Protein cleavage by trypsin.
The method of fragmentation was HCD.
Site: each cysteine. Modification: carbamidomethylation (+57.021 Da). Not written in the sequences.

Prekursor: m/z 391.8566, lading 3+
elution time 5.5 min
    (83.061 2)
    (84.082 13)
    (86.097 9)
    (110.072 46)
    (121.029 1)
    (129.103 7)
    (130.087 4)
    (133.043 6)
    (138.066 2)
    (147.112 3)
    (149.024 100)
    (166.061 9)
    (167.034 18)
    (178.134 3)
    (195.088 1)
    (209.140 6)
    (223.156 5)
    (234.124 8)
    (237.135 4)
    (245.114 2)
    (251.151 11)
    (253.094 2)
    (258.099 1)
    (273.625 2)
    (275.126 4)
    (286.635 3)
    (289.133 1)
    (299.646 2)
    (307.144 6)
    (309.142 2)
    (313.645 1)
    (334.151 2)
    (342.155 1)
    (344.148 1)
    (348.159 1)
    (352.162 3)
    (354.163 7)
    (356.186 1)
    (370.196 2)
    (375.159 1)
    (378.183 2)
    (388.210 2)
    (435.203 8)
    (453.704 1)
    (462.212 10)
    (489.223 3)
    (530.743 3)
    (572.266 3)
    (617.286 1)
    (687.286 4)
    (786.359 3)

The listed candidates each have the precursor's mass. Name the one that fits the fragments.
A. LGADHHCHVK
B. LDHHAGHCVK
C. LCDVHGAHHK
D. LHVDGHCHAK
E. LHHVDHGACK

E: LHHVDHGACK.

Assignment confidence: 0.99
Fragment matches: {"immonium K-NH3": 84.082, "immonium L/I": 86.097, "immonium H": 110.072, "y1-H2O": 129.103, "y1-NH3": 130.087, "immonium C(cam)": 133.043, "y1": 147.112, "a2": 223.156, "b2": 251.151, "y5 2+": 286.635, "y2-H2O": 289.133, "y2": 307.144, "y6 2+": 344.148, "internal HVD": 352.162, "y9 3+": 354.163, "b3-H2O": 370.196, "y3": 378.183, "b3": 388.210, "y4": 435.203, "y8 2+": 462.212, "internal HHVD": 489.223, "y9 2+": 530.743, "y5": 572.266, "y6": 687.286, "y7": 786.359}